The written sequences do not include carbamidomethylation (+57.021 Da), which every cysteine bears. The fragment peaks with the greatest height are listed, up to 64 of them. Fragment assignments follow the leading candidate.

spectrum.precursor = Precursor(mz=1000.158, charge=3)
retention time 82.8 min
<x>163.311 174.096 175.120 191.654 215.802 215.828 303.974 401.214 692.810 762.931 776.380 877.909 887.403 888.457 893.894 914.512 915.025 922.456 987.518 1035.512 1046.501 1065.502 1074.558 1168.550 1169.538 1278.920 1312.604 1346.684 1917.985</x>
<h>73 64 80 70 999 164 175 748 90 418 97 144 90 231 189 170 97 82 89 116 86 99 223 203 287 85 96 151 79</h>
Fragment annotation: 175.120 = y1 +R, 401.214 = y3 +PE, 888.457 = y7, 987.518 = y8 +V, 1074.558 = y9 +S, 1346.684 = y12 +SNA, 1046.501 = y19^2, 1035.512 = b10
Possible peptides:
- VAPPNADLEQGFQEGVSNASVIM[Oxidation]QVPER 90%
Monoisotopic mass: 2997.4502 Da | Explained intensity: 31% | Cleavages seen: 8 of 27 | Stretches of unproven order: V1-E9, G11-V16, S17-A19, I22-V25, P26-E27

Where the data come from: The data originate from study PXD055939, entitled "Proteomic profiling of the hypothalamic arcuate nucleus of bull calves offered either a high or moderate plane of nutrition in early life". The sample comes from Bos taurus. Tissue homogenised with beads, protein extracted and digested with the PreOmics iST kit; peptides in 3% acetonitrile/0.1% formic acid analysed by label-free nanoLC-MS/MS on an M-Class UPLC coupled to a Q Exactive HF-X; MaxQuant/Andromeda search. Sample conditions: material: hypothalamic arcuate nucleus. The protein sample was treated with trypsin for digestion. The technique used to fragment the peptides was HCD.